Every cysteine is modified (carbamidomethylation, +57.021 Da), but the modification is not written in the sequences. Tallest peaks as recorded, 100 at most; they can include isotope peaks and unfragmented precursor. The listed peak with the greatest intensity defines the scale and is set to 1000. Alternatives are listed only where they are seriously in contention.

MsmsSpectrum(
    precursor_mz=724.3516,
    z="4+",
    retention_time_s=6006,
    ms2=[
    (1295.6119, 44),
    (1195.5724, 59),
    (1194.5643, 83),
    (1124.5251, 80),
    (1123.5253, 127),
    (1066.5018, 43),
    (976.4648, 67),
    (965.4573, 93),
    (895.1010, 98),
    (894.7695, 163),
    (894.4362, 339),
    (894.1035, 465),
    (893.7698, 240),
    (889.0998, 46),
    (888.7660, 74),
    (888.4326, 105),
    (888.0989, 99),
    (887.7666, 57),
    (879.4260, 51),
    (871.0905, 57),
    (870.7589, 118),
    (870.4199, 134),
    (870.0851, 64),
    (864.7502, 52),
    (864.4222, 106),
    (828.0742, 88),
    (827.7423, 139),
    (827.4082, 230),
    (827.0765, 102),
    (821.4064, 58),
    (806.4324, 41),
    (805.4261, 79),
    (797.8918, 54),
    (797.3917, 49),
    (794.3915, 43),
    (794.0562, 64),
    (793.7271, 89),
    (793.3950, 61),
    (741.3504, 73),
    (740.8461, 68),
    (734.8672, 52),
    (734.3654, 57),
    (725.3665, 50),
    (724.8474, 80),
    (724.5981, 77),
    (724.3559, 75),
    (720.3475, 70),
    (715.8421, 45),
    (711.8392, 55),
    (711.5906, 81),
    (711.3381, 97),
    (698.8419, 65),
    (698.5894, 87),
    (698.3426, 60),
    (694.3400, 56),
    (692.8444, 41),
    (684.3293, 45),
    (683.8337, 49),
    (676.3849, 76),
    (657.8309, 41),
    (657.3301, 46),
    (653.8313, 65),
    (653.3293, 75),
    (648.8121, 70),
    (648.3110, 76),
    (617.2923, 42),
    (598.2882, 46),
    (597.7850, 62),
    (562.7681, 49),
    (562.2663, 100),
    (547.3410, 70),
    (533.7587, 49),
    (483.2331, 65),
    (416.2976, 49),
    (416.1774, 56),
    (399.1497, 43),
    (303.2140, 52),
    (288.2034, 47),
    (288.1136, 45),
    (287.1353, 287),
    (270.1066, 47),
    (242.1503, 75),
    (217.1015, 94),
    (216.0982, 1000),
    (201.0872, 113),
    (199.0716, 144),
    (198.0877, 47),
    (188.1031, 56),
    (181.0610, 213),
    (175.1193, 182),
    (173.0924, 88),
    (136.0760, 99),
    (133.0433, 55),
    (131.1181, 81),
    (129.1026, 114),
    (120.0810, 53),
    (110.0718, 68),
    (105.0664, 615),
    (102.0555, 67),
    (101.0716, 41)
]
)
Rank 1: SQAETGEIKGHYLNATAGTCEEMLKR (almost certain, 99%)
Mods: only the fixed ones
Elemental formula: C120H196N36O43S2
Calculated mass: 2893.3698 Da
Mass error: +2.6 ppm
Explained intensity: 68%
Backbone bonds with an ion: 18 of 25
Organism: Marchantia polymorpha
Precursor neutral mass: 2893.377 Da
Peaks accounted for: 101.0716 -> imm. Q, 102.0555 -> imm. E, 110.0718 -> imm. H, 133.0433 -> imm. C(cam), 136.0760 -> imm. Y, 173.0924 -> internal AT, 175.1193 -> y1+, 188.1031 -> a2+, 198.0877 -> b2-H2O+, 199.0716 -> b2-NH3+, 201.0872 -> internal AE, 216.0982 -> b2+, 217.1015 -> b2+ 13C, 270.1066 -> b3-NH3+, 287.1353 -> b3+, 303.2140 -> y2+, 399.1497 -> b4-NH3+, 416.1774 -> b4+, 416.2976 -> y3+, 483.2331 -> y7++, 533.7587 -> y8++, 547.3410 -> y4+, 562.2663 -> y9++, 562.7681 -> y9++ 13C, 597.7850 -> y10++, 598.2882 -> y10++ 13C, 648.3110 -> y11++, 648.8121 -> y11++ 13C, 676.3849 -> y5+, 683.8337 -> y12++, 684.3293 -> y12++ 13C, 698.8419 -> b13-H2O++, 724.3559 -> precursor++++, 740.8461 -> y13++, 741.3504 -> y13++ 13C, 793.3950 -> y21+++, 793.7271 -> y21+++ 13C, 794.0562 -> y21+++ 13C2, 794.3915 -> y21+++ 13C3, 797.3917 -> y14++, 797.8918 -> y14++ 13C, 805.4261 -> y6+, 806.4324 -> y6+ 13C, 827.0765 -> y22+++, 827.4082 -> y22+++ 13C, 827.7423 -> y22+++ 13C2, 828.0742 -> y22+++ 13C3, 870.0851 -> y23+++, 870.4199 -> y23+++ 13C, 870.7589 -> y23+++ 13C2, 871.0905 -> y23+++ 13C3, 893.7698 -> y24+++, 894.1035 -> y24+++ 13C, 894.4362 -> y24+++ 13C2, 894.7695 -> y24+++ 13C3, 965.4573 -> y7+, 1066.5018 -> y8+, 1123.5253 -> y9+, 1124.5251 -> y9+ 13C, 1194.5643 -> y10+, 1195.5724 -> y10+ 13C, 1295.6119 -> y11+

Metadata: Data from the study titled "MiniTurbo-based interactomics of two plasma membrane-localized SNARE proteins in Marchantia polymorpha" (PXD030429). Organism: Marchantia polymorpha. The digestion used trypsin. Measured on Q Exactive (HCD).